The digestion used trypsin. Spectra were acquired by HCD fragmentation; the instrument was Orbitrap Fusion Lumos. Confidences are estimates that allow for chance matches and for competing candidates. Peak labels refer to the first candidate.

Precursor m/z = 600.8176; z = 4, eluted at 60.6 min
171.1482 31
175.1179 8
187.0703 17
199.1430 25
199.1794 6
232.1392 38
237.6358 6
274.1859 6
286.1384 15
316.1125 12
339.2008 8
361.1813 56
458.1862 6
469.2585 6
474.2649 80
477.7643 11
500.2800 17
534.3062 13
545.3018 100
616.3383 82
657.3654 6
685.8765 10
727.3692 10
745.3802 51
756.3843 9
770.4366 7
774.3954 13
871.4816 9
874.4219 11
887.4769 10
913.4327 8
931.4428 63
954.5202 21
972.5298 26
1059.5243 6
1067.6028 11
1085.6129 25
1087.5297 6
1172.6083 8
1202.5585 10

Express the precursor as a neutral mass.
Subtract 1.00728 from the m/z and multiply the result by 4: 2399.241 Da.

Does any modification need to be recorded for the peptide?
Yes. To report: deamidation on Q21.

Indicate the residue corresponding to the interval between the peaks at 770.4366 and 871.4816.
The difference is 101.0450, which corresponds to threonine (T), residue mass 101.0477.

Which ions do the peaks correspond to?
m/z 171.1482: a2
m/z 175.1179: y1
m/z 187.0703: int. GE
m/z 199.1430: b2
m/z 232.1392: y2
m/z 237.6358: y4^2
m/z 286.1384: int. IDG
m/z 316.1125: int. GEE
m/z 361.1813: y3
m/z 474.2649: y4
m/z 477.7643: b9-H2O^2
m/z 534.3062: b10-H2O^2
m/z 545.3018: y5
m/z 616.3383: y6
m/z 657.3654: b12^2
m/z 685.8765: b13^2
m/z 727.3692: y7-H2O
m/z 745.3802: y7
m/z 756.3843: y15-H2O^2
m/z 770.4366: b7
m/z 871.4816: b8
m/z 874.4219: y8
m/z 913.4327: y9-H2O
m/z 931.4428: y9
m/z 954.5202: b9-H2O
m/z 972.5298: b9
m/z 1067.6028: b10-H2O
m/z 1085.6129: b10
m/z 1087.5297: y11
m/z 1202.5585: y12

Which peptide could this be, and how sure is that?
VVINKDTTTIIDGVGEEAAIQ[Deamidated]GR
How sure: 0.99

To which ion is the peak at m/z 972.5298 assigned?
Identity of m/z 972.5298: b9 - the first 9 residues (VVINKDTTT), charge 1+.

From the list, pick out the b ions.
b2, b7, b8, b9, b10, b12 and b13.